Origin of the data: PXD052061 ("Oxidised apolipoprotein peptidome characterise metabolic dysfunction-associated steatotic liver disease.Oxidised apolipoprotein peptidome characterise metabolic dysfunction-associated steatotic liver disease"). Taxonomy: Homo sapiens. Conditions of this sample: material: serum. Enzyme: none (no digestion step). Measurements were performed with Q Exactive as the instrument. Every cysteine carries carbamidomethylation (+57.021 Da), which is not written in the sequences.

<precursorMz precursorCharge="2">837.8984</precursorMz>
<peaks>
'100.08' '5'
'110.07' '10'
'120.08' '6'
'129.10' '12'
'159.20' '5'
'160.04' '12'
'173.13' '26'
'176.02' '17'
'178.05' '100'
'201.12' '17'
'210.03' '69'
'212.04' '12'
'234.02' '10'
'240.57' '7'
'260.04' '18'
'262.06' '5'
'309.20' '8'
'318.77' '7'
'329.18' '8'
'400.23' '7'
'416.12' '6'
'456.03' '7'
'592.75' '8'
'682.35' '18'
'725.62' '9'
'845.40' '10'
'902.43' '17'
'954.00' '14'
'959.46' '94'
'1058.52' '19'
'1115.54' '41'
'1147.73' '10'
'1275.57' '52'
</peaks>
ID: SLAGACGVGGYGSRSLY
Confidence: high
Chemical formula: C71H111N21O24S; Calculated mass: 1673.7832 Da; Precursor error: -0.5 ppm; Bonds covered: 9 of 16; Source protein: Keratin, type II cytoskeletal 5 (KRT5, P13647); Residues: 50-66; Stretches of unproven order: S1-L2, A3-G4, G12-Y17
Explained peaks:
m/z 173.13: a2
m/z 201.12: b2
m/z 329.18: b4
m/z 400.23: b5
m/z 682.35: y6
m/z 845.40: y7
m/z 902.43: y8
m/z 959.46: y9
m/z 1058.52: y10
m/z 1115.54: y11
m/z 1275.57: y12